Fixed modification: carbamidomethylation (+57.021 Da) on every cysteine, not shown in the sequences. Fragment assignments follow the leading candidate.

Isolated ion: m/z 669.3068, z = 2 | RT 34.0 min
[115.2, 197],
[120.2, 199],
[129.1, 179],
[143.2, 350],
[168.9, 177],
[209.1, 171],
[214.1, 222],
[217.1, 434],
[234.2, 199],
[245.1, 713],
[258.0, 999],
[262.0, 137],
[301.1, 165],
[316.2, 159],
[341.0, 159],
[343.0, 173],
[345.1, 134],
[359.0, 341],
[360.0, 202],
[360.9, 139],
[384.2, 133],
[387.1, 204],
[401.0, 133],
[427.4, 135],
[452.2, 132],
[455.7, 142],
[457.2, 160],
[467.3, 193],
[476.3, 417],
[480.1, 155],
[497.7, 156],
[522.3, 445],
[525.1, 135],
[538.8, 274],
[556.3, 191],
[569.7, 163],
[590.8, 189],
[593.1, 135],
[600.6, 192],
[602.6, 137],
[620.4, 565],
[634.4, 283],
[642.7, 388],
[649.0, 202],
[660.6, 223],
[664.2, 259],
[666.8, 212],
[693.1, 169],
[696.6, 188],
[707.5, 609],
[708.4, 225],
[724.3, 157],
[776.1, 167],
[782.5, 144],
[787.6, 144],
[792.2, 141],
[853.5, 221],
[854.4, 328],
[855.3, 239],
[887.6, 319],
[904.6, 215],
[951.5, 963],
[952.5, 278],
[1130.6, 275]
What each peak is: 452.2 y4; 620.4 y6; 707.5 y7; 854.4 y8; 951.5 y9; 476.3 y9^2; 143.2 b2; 258.0 b3; 387.1 b4; 129.1 y1-H2O; 115.2 a2; 660.6 precursor-H2O^2; 120.2 F immonium; 708.4 y7 13C; 952.5 y9 13C
Suggested sequence: AADEPFSPASM(ox)AK
ID confidence: 99%
Competing matches: -
PTMs: oxidation on M11; Calculated mass: 1336.5969 Da; Intensity explained: 36%; Bonds covered: 7 of 12; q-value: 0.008; Stretches of unproven order: P8-A9, S10-K13

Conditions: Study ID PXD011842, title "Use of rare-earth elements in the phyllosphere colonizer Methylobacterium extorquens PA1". The sample comes from Methylorubrum extorquens PA1. The sample: strain: PA1; material: bacterial cells; setting: in planta (Arabidopsis thaliana phyllosphere). The digest was prepared with trypsin. MS/MS on Orbitrap Fusion, fragmentation by HCD. The fragment scans are low resolution (about ±0.5 m/z).